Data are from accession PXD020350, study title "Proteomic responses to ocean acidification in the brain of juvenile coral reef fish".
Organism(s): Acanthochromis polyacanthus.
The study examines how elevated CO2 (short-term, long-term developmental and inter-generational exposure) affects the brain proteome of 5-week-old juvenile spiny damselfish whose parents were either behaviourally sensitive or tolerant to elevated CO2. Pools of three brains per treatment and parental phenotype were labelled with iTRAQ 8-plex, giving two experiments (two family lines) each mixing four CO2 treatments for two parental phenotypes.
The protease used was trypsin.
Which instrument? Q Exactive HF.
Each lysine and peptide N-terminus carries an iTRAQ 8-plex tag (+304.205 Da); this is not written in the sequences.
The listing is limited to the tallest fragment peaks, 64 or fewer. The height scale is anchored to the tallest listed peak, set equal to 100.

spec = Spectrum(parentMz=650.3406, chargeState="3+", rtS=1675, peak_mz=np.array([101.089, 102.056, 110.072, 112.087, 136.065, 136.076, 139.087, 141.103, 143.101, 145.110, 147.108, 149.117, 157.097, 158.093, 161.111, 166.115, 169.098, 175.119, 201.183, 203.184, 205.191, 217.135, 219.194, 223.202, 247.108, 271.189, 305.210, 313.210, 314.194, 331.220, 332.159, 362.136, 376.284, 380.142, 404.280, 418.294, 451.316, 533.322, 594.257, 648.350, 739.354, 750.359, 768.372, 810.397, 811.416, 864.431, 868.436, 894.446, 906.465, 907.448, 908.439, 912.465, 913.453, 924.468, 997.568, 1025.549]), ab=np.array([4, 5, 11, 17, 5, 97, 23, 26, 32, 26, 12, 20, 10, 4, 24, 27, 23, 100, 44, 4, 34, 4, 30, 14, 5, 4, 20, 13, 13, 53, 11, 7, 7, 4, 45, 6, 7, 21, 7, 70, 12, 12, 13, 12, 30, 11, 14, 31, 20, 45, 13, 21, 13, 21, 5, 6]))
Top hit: VEDYTLPAYFDRR (prob. 99%)
Mods: only the fixed ones; Mass error: +0.1 ppm; Share of listed intensity explained: 64%; Bond coverage: 8 of 12; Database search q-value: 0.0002; Neutral mass: 1948.000 Da
Assignments: 102.056 imm(E), 112.087 imm(R-17), 136.076 imm(Y), 141.103 int PA-28, 158.093 y1-17, 166.115 y2^2, 169.098 int PA, 175.119 y1, 313.210 y2-18, 314.194 y2-17, 331.220 y2, 332.159 int PAY, 376.284 a1, 404.280 b1, 533.322 b2, 594.257 int PAYFD, 648.350 b3, 739.354 y5-17, 750.359 int PAYFDR, 810.397 y6-17, 811.416 b4, 894.446 b5-18, 906.465 y7-18, 907.448 y7-17, 912.465 b5, 924.468 y7, 1025.549 b6